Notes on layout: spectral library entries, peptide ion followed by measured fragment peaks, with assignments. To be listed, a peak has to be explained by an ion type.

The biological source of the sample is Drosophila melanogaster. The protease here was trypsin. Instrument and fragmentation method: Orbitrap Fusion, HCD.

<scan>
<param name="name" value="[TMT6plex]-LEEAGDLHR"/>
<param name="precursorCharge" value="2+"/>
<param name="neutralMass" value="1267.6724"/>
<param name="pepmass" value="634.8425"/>
<mzs>157.109 158.093 175.119 223.156 230.170 251.150 295.151 312.178 315.259 343.254 408.236 425.262 444.302 472.297 523.263 540.290 547.788 573.346 580.285 597.311 601.341 625.840 626.333 644.382 651.321 668.349 672.378 729.400 779.381 797.392 826.416 844.427 908.423 926.435 929.516 957.511 1066.576 1094.574</mzs>
<intensities>3 8 67 2 47 10 14 10 16 20 8 81 6 19 3 2 3 6 2 4 20 8 11 2 2 16 8 6 2 11 2 100 2 14 4 22 3 2</intensities>
<label>"y1-H2O" "y1-NH3" "y1" "int LH-CO" "intact tag" "int LH" "y2-NH3" "y2" "a1" "b1" "y3-NH3" "y3" "a2" "b2" "y4-NH3" "y4" "b8++" "a3" "y5-NH3" "y5" "b3" "prec-H2O++" "prec-NH3++" "a4" "y6-NH3" "y6" "b4" "b5" "y7-H2O" "y7" "b6-H2O" "b6" "y8-H2O" "y8" "a7" "b7" "a8" "b8"</label>
</scan>
Probability: 99%

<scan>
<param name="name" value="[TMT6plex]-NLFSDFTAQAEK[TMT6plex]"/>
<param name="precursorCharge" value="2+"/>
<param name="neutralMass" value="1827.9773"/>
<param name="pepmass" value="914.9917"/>
<mzs>120.081 230.170 316.217 344.212 376.275 429.301 457.296 505.317 576.352 604.364 687.385 691.396 704.411 775.449 806.423 876.498 906.483 906.983 925.500 953.489 1023.565 1054.542 1125.575 1138.589 1139.590 1225.626 1253.631</mzs>
<intensities>6 100 10 31 41 12 21 13 12 12 1 5 5 7 26 5 3 7 2 5 9 5 3 3 3 7 3</intensities>
<label>"imm F" "intact tag" "a1" "b1" "y1" "a2" "b2" "y2" "y3" "b3" "y4-NH3" "b4" "y4" "y5" "b5" "y6" "prec-NH3++" "prec-NH3++ M+1" "a6" "b6" "y7" "b7" "b8" "y8" "y8 M+1" "y9" "b9"</label>
</scan>
Probability: 99%

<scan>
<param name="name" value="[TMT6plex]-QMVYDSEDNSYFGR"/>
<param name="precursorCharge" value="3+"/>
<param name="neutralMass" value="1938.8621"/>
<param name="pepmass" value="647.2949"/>
<mzs>120.081 136.076 158.093 175.072 175.119 185.056 189.087 199.072 202.083 203.067 205.097 215.114 217.082 223.108 230.078 230.171 232.141 233.092 251.103 279.098 299.099 314.099 317.110 330.234 332.109 358.229 362.183 365.146 379.209 461.275 489.270 525.247 542.274 560.344 588.339 629.306 723.409 725.339 743.350 751.404 841.349 858.377 866.431 935.453 953.463 969.410 970.409 987.420 1074.453 1075.455</mzs>
<intensities>5 57 6 3 13 5 6 6 4 3 3 7 7 4 4 17 18 3 6 14 5 5 4 11 4 75 10 3 27 14 100 3 22 18 81 22 3 2 23 14 6 19 24 5 4 2 3 4 5 5</intensities>
<label>"imm F" "imm Y" "y1-NH3" "int DS-CO" "y1" "int DS-H2O" "int SE-CO" "int SE-H2O" "int NS" "int DS" "int FG" "y2-NH3" "int SE" "int SY-CO" "int DN" "intact tag" "y2" "int SY-H2O" "int SY" "int YD" "int DNS-H2O" "int DSE-H2O" "int DNS" "a1" "int DSE" "b1" "y3-NH3" "int NSY" "y3" "a2" "b2" "y4-NH3" "y4" "a3" "b3" "y5" "a4" "y6-H2O" "y6" "b4" "y7-NH3" "y7" "b5" "b6-H2O" "b6" "y8-H2O" "y8-H2O M+1" "y8" "y9" "y9 M+1"</label>
</scan>
Probability: 99%

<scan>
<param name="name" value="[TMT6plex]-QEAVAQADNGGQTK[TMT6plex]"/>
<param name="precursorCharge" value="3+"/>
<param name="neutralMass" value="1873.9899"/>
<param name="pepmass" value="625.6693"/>
<mzs>172.071 200.103 230.077 230.170 287.098 294.189 315.129 330.233 358.135 358.228 376.275 459.276 459.312 477.322 487.270 530.313 558.307 587.371 588.354 605.381 629.381 639.365 645.375 657.376 662.402 700.418 702.394 719.424 728.413 816.440 828.477 833.467 856.472 927.509 931.467 948.494 1002.504 1019.531 1042.535</mzs>
<intensities>3 13 3 23 3 4 2 3 2 11 38 4 3 59 37 8 89 3 9 14 13 2 2 100 18 4 2 21 50 4 4 9 20 5 6 7 4 4 7</intensities>
<label>"int NG" "int AQ" "int DN" "intact tag" "int DNG" "y3-H2O++" "int QAD" "a1" "int ADNG" "b1" "y1" "a2" "y2-H2O" "y2" "b2" "a3" "b3" "y3-H2O" "y3-NH3" "y3" "a4" "b4-H2O" "y4-NH3" "b4" "y4" "a5" "y5-NH3" "y5" "b5" "y6-NH3" "a6" "y6" "b6" "b7" "y7-NH3" "y7" "y8-NH3" "y8" "b8"</label>
</scan>
Probability: 99%

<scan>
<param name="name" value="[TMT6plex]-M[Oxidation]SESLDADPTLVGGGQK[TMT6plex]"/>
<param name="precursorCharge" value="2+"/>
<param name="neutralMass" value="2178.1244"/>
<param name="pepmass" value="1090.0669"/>
<mzs>230.170 376.275 377.205 400.237 504.333 529.280 561.354 593.279 616.312 618.376 675.397 680.312 729.396 774.465 844.423 887.550 908.422 915.461 988.593 1030.487 1058.070 1067.635 1085.649 1094.485 1200.675 1228.582 1271.712 1386.736 1440.736 1441.748</mzs>
<intensities>86 35 4 3 12 22 21 8 25 16 78 3 14 25 57 19 7 13 5 100 26 5 92 13 4 5 14 4 5 8</intensities>
<label>"intact tag" "y1" "b1" "b2-CH4SO" "y2" "b3-CH4SO" "y3" "b3" "b4-CH4SO" "y4" "y5" "b4" "b5-CH4SO" "y6" "b6-CH4SO" "y7" "b6" "b7-CH4SO" "y8" "b8-CH4SO" "prec-CH4SO++" "y9-H2O" "y9" "b8" "y10" "b10-CH4SO" "y11" "y12" "b12-CH4SO" "b12-CH4SO M+1"</label>
</scan>
Probability: 99%

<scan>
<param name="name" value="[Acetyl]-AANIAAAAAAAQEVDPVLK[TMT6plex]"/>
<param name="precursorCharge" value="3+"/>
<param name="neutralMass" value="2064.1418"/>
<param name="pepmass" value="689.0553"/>
<mzs>185.092 230.170 299.134 376.275 412.218 483.255 489.359 554.292 588.428 685.480 800.505 801.512</mzs>
<intensities>12 54 23 100 15 9 40 7 7 42 9 9</intensities>
<label>"b2" "intact tag" "b3" "y1" "b4" "b5" "y2" "b6" "y3" "y4" "y5" "y5 M+1"</label>
</scan>
Probability: 99%